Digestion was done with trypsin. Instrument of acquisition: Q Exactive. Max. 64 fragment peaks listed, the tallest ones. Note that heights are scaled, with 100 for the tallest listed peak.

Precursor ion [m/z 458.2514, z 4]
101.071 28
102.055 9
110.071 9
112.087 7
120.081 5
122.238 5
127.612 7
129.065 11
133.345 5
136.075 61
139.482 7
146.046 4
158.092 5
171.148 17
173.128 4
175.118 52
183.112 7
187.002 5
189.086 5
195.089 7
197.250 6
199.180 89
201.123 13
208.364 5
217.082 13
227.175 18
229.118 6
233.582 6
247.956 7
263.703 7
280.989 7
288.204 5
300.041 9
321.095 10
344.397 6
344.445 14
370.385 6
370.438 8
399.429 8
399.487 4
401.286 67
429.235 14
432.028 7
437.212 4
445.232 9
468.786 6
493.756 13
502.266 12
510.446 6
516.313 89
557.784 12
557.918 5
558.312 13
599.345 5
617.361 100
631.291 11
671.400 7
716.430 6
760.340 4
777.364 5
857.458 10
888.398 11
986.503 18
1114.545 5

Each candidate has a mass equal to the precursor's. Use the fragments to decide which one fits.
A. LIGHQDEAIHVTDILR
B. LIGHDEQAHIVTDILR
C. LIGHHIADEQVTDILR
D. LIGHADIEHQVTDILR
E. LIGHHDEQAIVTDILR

Option C. How many b and y ions match? 9 for A, 9 for B, 14 for C, 11 for D and 10 for E.

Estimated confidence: 99%
Fragment assignments: Imm-Q 101.071; Imm-E 102.055; Imm-H 110.071; Imm-R-NH3 112.087; y1-NH3 158.092; int. VT-CO 173.128; y1 175.118; int. VT-H2O 183.112; int. TD-CO 189.086; int. GH 195.089; a2 199.180; int. VT 201.123; int. TD 217.082; b2 227.175; int. DI 229.118; y2 288.204; y3 401.286; b8++ 429.235; int. HIAD 437.212; int. IGHH 445.232; b9++ 493.756; y4 516.313; b10++ 557.784; b5 558.312; y5-H2O 599.345; y5 617.361; b6 671.400; y6 716.430; b8 857.458; b9 986.503